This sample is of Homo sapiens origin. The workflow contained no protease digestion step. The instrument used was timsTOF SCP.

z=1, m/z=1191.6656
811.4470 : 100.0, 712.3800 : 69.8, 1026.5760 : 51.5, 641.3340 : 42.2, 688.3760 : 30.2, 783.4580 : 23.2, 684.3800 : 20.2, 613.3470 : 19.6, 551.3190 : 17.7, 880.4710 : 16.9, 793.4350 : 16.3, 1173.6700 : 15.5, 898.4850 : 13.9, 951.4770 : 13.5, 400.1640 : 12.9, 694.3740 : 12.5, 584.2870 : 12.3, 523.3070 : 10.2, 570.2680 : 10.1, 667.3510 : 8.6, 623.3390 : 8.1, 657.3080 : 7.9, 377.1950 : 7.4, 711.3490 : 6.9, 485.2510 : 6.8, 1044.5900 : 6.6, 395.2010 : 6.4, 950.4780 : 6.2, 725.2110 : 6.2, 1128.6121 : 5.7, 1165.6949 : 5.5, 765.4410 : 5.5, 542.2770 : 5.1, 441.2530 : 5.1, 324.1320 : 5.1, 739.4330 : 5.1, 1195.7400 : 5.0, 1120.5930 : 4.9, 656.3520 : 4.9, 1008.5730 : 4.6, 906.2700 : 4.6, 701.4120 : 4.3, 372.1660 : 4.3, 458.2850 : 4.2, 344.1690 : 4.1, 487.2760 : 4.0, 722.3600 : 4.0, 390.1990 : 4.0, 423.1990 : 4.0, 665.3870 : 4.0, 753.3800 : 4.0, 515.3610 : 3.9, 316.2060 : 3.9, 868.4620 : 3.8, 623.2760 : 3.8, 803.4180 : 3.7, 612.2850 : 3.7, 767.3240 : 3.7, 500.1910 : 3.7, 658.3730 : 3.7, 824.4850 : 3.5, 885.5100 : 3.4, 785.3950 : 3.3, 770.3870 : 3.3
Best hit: KLFDHAVSKF [firm, 99%]
Elemental formula: C57H86N14O14
Calculated monoisotopic mass: 1190.6448 Da
Precursor mass error: +11.4 ppm
Explained intensity: 67%
Backbone bonds with an ion: 8 of 9
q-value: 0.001
Species: Homo sapiens
Annotated peaks: 551.3190 = y5; 688.3760 = y6; 803.4180 = y7; 950.4780 = y8; 641.3340 = b5; 712.3800 = b6; 811.4470 = b7; 898.4850 = b8; 1026.5760 = b9; 785.3950 = y7-H2O; 623.3390 = b5-H2O; 694.3740 = b6-H2O; 793.4350 = b7-H2O; 880.4710 = b8-H2O; 1008.5730 = b9-H2O; 613.3470 = a5; 684.3800 = a6; 783.4580 = a7; 324.1320 = DHA internal; 395.2010 = HAVS internal; 400.1640 = FDH internal; 423.1990 = DHAV internal